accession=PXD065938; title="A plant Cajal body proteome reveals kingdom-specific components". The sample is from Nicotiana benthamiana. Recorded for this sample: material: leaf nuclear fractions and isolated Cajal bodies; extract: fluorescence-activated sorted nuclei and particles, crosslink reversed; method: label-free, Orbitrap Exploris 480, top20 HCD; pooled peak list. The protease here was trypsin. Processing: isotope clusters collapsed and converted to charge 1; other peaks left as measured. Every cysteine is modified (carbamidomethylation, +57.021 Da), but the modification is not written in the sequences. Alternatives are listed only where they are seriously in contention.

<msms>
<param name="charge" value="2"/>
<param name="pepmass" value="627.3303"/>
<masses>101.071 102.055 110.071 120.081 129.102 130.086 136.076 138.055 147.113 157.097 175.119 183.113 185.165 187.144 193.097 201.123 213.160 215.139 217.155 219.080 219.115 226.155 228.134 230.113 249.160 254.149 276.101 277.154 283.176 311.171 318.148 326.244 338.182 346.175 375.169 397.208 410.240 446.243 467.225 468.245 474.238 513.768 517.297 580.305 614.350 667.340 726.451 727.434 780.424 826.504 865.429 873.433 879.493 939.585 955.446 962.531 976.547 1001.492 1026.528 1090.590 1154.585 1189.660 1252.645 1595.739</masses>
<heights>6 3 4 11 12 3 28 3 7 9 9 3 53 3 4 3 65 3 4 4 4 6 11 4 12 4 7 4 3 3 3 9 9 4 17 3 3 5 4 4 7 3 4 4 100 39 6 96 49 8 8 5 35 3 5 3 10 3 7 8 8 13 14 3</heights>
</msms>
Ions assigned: y1 = 175.119, y2 = 338.182, y3 = 467.225, y4 = 580.305, y5 = 667.340, y6 = 780.424, y7 = 879.493, y8 = 1026.528, y8^2+ = 513.768, y10 = 1154.585, b2 = 157.097, b3 = 228.134, b4 = 375.169, b5 = 474.238, y8-CH4SO = 962.531, y10-CH4SO = 1090.590, b4-CH4SO = 311.171, b5-CH4SO = 410.240, a2 = 129.102, a5 = 446.243, int. GAM[Oxidation] = 276.101, int. AM[Oxidation]V = 318.148, E immonium = 102.055, Y immonium = 136.076
Ranked matches:
1) VGAM[Oxidation]VISLEYR (0.99)
Formula: C55H92N14O17S; Monoisotopic mass: 1252.6486 Da; Cleavages seen: 10 of 10; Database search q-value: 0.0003; Order taken from the database: none